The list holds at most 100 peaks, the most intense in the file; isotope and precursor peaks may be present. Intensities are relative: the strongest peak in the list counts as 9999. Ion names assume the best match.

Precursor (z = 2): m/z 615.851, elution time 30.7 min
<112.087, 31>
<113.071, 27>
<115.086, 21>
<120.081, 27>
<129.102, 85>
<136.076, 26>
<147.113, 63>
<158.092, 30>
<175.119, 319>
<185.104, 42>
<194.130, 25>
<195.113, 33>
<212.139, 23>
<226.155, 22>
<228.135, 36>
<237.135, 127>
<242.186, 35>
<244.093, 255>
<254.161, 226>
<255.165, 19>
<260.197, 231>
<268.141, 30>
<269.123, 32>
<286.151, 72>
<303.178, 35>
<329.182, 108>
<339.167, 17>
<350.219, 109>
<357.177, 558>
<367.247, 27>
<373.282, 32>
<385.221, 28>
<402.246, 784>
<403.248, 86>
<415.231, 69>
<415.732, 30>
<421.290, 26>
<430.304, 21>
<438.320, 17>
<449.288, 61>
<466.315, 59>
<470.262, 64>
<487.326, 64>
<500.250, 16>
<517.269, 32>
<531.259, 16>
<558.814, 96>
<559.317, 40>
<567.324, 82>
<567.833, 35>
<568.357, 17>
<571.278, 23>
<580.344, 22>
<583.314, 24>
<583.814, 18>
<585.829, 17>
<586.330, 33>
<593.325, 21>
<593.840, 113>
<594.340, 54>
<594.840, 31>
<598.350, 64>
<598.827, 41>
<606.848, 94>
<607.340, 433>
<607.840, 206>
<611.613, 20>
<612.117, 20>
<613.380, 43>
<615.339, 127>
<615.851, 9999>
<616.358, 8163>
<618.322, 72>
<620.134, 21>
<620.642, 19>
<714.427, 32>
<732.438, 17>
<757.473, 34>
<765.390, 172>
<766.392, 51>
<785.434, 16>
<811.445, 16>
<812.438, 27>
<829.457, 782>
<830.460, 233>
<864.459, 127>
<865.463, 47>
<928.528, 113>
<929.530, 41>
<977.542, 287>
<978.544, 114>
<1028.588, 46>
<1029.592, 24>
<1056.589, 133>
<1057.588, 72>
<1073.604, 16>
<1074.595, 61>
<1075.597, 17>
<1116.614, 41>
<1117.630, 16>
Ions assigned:
- 175.119: y1 +R
- 303.178: y2 +Q
- 402.246: y3 +V
- 517.269: y4 +D
- 618.322: y5 +T
- 765.390: y6 +F
- 864.459: y7 +V
- 977.542: y8 +L
- 567.324: y9^2 +R
- 254.161: b2 +PR
- 367.247: b3 +L
- 466.315: b4 +V
- 613.380: b5 +F
- 714.427: b6 +T
- 829.457: b7 +D
- 415.231: b7^2
- 928.528: b8 +V
- 1056.589: b9 +Q
- 158.092: y1-NH3
- 286.151: y2-NH3
- 385.221: y3-NH3
- 500.250: y4-NH3
- 1116.614: y9-NH3
- 558.814: y9-NH3^2
- 237.135: b2-NH3
- 350.219: b3-NH3
- 449.288: b4-NH3
- 811.445: b7-H2O
- 812.438: b7-NH3
- 438.320: a4
- 1028.588: a9
- 606.848: parent-H2O^2
- 607.340: parent-NH3^2
- 615.851: parent^2
- 228.135: int(VQ)
- 112.087: imm. R-NH3
- 120.081: imm. F
- 255.165: b2 M+1
- 403.248: y3 M+1
- 415.732: b7^2 M+1
- 559.317: y9-NH3^2 M+1
- 607.840: parent-NH3^2 M+1
- 616.358: parent^2 M+1
- 766.392: y6 M+1
- 830.460: b7 M+1
- 865.463: y7 M+1
- 929.530: b8 M+1
- 978.544: y8 M+1
- 1029.592: a9 M+1
- 1057.588: b9 M+1
Rank 1: PRLVFTDVQR, probability 99%
Modified residues: none
Calculated monoisotopic mass: 1229.6881 Da
Intensity explained: 90%
Neutral mass: 1229.687 Da

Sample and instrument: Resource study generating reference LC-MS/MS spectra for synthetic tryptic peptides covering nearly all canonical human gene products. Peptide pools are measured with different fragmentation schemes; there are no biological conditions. Experimental condition: run type: standard. Fragmentation used: HCD. Material: synthetic peptides.